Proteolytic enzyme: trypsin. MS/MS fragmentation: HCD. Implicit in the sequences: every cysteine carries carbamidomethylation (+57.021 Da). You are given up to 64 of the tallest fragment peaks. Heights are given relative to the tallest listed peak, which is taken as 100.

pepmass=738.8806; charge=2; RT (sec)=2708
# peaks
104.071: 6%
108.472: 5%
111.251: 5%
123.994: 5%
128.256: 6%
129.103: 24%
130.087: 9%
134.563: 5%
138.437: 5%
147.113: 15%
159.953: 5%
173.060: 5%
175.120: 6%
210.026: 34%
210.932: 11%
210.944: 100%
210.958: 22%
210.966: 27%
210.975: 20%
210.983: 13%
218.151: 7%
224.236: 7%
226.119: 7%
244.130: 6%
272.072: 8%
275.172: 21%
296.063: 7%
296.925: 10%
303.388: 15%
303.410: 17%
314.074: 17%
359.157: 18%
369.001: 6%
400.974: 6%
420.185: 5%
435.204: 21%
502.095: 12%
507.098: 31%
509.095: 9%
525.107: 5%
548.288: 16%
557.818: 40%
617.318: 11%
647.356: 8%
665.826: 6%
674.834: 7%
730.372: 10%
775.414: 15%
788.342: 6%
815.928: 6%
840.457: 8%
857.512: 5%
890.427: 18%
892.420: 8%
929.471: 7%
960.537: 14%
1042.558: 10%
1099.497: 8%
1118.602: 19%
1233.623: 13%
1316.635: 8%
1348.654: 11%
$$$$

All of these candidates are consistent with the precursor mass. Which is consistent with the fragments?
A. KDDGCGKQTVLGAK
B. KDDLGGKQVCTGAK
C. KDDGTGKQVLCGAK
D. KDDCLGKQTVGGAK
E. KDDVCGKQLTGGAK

(C)
How many b and y ions does each candidate match? 11 for A, 11 for B, 18 for C, 11 for D and 11 for E.

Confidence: 0.99
Peaks accounted for: 147.113 -> y1; 218.151 -> y2; 275.172 -> y3; 435.204 -> y4; 548.288 -> y5; 647.356 -> y6; 775.414 -> y7; 960.537 -> y9; 1118.602 -> y11; 1233.623 -> y12; 617.318 -> y12++; 1348.654 -> y13; 674.834 -> y13++; 244.130 -> b2; 359.157 -> b3; 929.471 -> b9; 1042.558 -> b10; 665.826 -> b13++; 129.103 -> y1-H2O; 130.087 -> y1-NH3; 226.119 -> b2-H2O; 730.372 -> precursor-NH3++